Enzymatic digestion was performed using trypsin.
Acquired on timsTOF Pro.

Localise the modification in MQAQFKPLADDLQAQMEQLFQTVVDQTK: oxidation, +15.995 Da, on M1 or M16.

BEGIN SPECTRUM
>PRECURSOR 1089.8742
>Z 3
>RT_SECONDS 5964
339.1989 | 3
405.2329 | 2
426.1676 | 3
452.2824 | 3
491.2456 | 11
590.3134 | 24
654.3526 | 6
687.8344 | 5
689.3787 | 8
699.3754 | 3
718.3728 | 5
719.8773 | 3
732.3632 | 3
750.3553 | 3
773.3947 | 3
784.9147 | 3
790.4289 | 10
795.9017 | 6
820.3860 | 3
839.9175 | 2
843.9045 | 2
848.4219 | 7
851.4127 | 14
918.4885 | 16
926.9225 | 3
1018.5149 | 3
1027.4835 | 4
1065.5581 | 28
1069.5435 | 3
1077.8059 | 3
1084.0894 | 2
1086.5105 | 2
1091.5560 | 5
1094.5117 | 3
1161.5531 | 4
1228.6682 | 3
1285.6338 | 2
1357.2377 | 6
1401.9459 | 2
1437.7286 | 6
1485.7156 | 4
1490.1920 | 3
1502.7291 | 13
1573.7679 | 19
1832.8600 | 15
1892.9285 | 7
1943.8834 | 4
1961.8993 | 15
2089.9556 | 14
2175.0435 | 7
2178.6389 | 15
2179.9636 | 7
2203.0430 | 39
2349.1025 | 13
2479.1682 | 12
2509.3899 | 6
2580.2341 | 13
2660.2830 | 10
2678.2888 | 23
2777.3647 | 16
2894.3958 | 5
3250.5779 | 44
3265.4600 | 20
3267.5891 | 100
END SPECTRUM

The modification is on M1: M(ox)QAQFKPLADDLQAQMEQLFQTVVDQTK. Putting the modification on M1 matches b15²⁺ at 851.4127, b13 at 1502.7291 and b14 at 1573.7679; putting it on M16 does not.

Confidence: 0.99
Peak labels:
491.2456 y4
590.3134 y5
687.8344 b12²⁺
689.3787 y6
718.3728 y12²⁺
750.3553 b6
773.3947 y7-NH3
790.4289 y7
851.4127 b15²⁺
918.4885 y8
1065.5581 y9
1485.7156 b13-NH3
1502.7291 b13
1573.7679 b14
1832.8600 b16
1943.8834 b17-H2O
1961.8993 b17
2089.9556 b18
2175.0435 a19
2203.0430 b19
2660.2830 b23-H2O
2678.2888 b23
2777.3647 b24
3267.5891 p